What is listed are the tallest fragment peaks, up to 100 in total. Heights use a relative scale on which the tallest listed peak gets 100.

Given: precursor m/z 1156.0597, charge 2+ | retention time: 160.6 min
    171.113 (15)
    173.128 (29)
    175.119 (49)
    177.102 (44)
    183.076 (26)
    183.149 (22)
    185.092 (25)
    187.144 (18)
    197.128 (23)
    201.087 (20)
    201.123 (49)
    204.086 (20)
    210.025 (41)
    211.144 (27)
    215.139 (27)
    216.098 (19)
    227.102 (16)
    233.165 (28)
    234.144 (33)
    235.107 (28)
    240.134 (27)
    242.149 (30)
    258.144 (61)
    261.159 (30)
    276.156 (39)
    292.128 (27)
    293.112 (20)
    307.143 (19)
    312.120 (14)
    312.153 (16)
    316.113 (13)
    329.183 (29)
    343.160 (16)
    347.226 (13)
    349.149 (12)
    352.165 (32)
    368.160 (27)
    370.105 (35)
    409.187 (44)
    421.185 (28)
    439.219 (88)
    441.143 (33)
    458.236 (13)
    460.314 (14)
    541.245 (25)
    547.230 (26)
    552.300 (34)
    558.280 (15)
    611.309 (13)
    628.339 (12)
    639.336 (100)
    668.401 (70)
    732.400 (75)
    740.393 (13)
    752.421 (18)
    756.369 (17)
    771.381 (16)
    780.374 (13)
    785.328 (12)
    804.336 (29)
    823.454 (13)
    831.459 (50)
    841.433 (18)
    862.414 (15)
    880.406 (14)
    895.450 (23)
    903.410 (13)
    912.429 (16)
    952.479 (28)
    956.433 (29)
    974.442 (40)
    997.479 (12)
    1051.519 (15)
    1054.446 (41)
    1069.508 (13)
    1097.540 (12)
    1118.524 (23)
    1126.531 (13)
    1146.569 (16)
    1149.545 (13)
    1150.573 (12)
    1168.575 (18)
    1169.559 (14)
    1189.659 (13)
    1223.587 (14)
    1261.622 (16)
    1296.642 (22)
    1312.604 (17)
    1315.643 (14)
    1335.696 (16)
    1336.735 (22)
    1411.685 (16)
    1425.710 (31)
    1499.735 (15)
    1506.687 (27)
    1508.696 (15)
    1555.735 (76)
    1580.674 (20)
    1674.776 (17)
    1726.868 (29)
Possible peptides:
1. GFFSFGLGSDKTDEAISLYEK (high, 99%)
Molecular formula: C106H155N23O35 | Intensity explained: 27% | Precursor neutral mass: 2310.105 Da | Stretches of unproven order: G1-F3, S4-L7, G8-S9, D10-K11, T12-E14, E20-K21
Fragment assignments: a2 177.102, y2-H2O 258.144, y2 276.156, int(SFG) 292.128, int(DEA) 316.113, b3 352.165, b4-H2O 421.185, y3 439.219, y4 552.300, y5 639.336, y6 752.421, b7 756.369, y7 823.454, b17^2 880.406, y20-H2O^2 1118.524, b11-NH3 1126.531, y10-H2O 1150.573, y10 1168.575, y12 1411.685, y14 1555.735

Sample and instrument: Sample source (organism): Schistosoma mansoni. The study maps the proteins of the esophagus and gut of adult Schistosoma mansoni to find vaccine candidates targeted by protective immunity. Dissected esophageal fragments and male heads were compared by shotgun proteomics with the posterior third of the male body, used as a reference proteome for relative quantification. Conditions of this sample: material: male head; time: adult, 45 days after mouse infection; sex: male. Digestion protease: trypsin.